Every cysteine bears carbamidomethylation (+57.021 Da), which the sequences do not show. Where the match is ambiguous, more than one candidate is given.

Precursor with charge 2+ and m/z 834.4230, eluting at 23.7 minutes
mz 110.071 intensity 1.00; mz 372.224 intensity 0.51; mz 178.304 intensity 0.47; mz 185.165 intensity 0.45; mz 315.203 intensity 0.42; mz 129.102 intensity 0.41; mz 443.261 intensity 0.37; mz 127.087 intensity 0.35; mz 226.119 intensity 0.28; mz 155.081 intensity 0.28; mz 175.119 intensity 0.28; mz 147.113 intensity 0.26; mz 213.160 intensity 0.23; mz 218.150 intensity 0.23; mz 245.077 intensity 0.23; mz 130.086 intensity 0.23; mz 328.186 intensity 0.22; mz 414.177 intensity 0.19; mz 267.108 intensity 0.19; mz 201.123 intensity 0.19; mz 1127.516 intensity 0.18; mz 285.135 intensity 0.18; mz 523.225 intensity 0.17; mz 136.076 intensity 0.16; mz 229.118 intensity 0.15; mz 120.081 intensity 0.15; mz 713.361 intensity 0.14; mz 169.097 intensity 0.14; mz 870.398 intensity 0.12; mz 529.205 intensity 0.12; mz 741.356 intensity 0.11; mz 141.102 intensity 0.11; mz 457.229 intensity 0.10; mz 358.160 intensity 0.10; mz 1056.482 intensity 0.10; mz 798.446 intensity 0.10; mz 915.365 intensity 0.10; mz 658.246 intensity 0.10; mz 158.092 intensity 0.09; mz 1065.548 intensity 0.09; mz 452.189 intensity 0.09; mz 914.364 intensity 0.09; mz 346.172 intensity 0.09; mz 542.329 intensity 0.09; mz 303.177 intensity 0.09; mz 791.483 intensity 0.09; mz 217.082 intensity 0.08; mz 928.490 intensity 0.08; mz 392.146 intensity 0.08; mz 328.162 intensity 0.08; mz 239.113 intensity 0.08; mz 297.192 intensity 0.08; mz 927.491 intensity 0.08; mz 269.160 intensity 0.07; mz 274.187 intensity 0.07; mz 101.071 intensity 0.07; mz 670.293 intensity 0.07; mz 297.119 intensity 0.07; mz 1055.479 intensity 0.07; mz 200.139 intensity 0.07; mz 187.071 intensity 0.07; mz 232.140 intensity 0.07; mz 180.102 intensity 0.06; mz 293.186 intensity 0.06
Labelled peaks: 110.071 -> H immonium; 120.081 -> F immonium; 127.087 -> internal GP-CO; 129.102 -> y1-H2O; 130.086 -> y1-NH3; 141.102 -> internal PA-CO; 147.113 -> y1; 155.081 -> internal GP; 169.097 -> internal PA; 185.165 -> a2; 200.139 -> y2-H2O; 201.123 -> y2-NH3; 213.160 -> b2; 217.082 -> internal DE-CO; 218.150 -> y2; 226.119 -> internal AGP; 229.118 -> internal ID; 239.113 -> internal HE-CO; 245.077 -> internal DE; 267.108 -> internal HE; 285.135 -> internal FH; 297.192 -> y3-H2O; 315.203 -> y3; 328.186 -> b3; 358.160 -> internal IDE; 372.224 -> y4; 392.146 -> internal DEF; 414.177 -> internal EFH; 443.261 -> y5; 452.189 -> internal HEAN; 457.229 -> b4; 529.205 -> internal DEFH; 542.329 -> y6; 713.361 -> a6; 741.356 -> b6; 798.446 -> y9; 870.398 -> b7; 927.491 -> y10; 928.490 -> y10 13C; 1055.479 -> b9
Possible sequences:
1. VIDEFHEANAVAGPAK, 99%
Modifications: none
Calculated monoisotopic mass: 1666.8315 Da
Precursor error: -0.0 ppm
Share of listed intensity explained: 75%
Bond coverage: 12 of 15
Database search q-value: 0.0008
Order not fixed by the main ion series: V1-I2, F5-H6, A8-N9

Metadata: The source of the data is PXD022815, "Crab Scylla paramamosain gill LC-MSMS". The sample under study is from Scylla paramamosain. Cleaved with trypsin. Mass spectrometer Orbitrap Fusion Lumos, fragmentation HCD.